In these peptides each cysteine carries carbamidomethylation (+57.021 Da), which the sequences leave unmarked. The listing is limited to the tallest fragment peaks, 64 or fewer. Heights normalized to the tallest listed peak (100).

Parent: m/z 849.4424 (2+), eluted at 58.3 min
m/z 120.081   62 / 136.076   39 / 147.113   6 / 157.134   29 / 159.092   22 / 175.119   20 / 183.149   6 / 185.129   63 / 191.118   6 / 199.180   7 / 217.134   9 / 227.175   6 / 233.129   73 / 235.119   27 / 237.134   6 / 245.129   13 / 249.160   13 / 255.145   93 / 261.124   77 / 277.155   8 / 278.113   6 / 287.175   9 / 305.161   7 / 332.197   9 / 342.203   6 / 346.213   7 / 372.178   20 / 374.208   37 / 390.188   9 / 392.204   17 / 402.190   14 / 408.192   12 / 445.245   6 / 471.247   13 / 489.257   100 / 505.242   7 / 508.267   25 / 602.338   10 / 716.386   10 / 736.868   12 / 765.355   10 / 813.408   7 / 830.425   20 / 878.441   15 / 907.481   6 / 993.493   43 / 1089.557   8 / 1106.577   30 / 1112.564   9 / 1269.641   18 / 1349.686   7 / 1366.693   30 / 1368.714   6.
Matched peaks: 255.15 [y2+ +HV], 392.20 [y3+ +H], 489.26 [y4+ +P], 602.34 [y5+ +L], 716.39 [y6+ +N], 830.43 [y7+ +N], 993.49 [y8+ +Y], 1106.58 [y9+ +L], 1269.64 [y10+ +Y], 1366.69 [y11+ +P], 185.13 [b2+ +IA], 332.20 [b3+ +F], 237.13 [y2-H2O+], 471.25 [y4-H2O+], 813.41 [y7-NH3+], 1089.56 [y9-NH3+], 157.13 [a2+], 217.13 [internal-FP-CO], 233.13 [internal-PY-CO], 235.12 [internal-PH], 245.13 [internal-FP], 249.16 [internal-YL-CO], 261.12 [internal-PY], 277.16 [internal-YL], 278.11 [internal-YN], 372.18 [internal-PHH], 374.21 [internal-PYL], 408.19 [internal-FPY], 505.24 [internal-LYNN], 765.36 [internal-PYLYNN], 120.08 [imm(F)], 136.08 [imm(Y)]
Sequences that fit:
* IAFPYLYNNLPHHV	99%
Mods: none | Chemical formula: C83H116N20O19 | Theoretical neutral mass: 1696.8726 Da | Share of listed intensity explained: 81% | Bonds covered: 11 of 13 | Source protein: Pre-mRNA-processing-splicing factor 8 (PRPF8, Q6P2Q9) | Measured neutral mass: 1696.870 Da | Residues whose order the peaks leave open: I1-A2, H13-V14

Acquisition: The sample derives from Homo sapiens. Conditions of this sample: clinical group: histologically normal; time: adult; material: monocytes; extract: basic reversed-phase peptide fractionation; method: basic reversed-phase fractionation, LTQ Orbitrap Elite; fraction: 06. Which fragmentation method? HCD.